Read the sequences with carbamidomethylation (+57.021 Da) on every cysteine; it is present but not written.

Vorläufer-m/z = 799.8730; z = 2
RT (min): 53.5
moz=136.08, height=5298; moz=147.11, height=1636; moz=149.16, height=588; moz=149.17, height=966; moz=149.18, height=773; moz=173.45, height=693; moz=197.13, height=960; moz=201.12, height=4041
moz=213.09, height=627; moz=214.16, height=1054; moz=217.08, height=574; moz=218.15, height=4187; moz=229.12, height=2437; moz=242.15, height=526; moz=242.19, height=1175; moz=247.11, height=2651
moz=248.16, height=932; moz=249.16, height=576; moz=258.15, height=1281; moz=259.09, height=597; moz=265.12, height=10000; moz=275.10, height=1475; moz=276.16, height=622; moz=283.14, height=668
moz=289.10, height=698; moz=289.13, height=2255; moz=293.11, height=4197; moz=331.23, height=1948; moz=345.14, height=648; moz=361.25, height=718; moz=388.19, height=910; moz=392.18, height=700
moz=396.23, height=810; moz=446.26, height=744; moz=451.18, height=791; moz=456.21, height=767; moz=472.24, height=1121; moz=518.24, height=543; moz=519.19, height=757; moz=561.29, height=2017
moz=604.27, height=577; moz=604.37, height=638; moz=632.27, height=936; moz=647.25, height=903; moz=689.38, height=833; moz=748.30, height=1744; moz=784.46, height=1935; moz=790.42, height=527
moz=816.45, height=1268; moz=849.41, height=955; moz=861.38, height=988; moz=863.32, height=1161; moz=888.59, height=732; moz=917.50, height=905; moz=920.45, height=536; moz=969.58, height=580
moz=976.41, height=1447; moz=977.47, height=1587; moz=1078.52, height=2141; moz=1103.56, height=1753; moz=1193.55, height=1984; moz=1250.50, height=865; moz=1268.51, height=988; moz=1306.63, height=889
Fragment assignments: 218.15 [y2] | 331.23 [y3] | 446.26 [y4] | 561.29 [y5] | 689.38 [y6] | 849.41 [y7] | 920.45 [y8] | 977.47 [y9] | 1078.52 [y10] | 1193.55 [y11] | 1306.63 [y12] | 293.11 [b2] | 1268.51 [b11] | 201.12 [y2-NH3] | 275.10 [b2-H2O] | 388.19 [b3-H2O] | 604.27 [b5-H2O] | 1250.50 [b11-H2O] | 265.12 [a2] | 217.08 [int(DT)] | 229.12 [int(LD)] | 242.19 [int(IK)] | 289.10 [int(GAC)] | 289.13 [int(CK)] | 345.14 [int(DTGA)] | 392.18 [int(YLD)] | 472.24 [int(KN[Deamidated]DI)] | 519.19 [int(CKN[Deamidated]D)] | 136.08 [imm. Y]
Peptide: EYLDTGACKN[Deamidated]DIKA (prob. 0.99)
Modified residues: deamidation on N10; Molecular formula: C67H107N17O26S; Error: +1.3 ppm; Intensity explained: 62%; Bonds covered: 11 of 13; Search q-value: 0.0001; Taxon: Fusobacterium nucleatum; Order not shown by the fragments: E1-Y2, K13-A14

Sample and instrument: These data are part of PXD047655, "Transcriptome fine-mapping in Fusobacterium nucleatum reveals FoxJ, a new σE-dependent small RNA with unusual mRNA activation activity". The analysed material came from Fusobacterium nucleatum subsp. nucleatum ATCC 23726. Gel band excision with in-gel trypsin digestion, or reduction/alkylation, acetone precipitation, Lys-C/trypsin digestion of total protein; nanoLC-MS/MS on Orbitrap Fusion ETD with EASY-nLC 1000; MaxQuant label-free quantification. Conditions of this sample: strain: ATCC 23726; material: cells; genome: NZ_CP028109.1. Digestion enzyme: trypsin. Mass spectrometer: Orbitrap Fusion. Fragmentation method: HCD.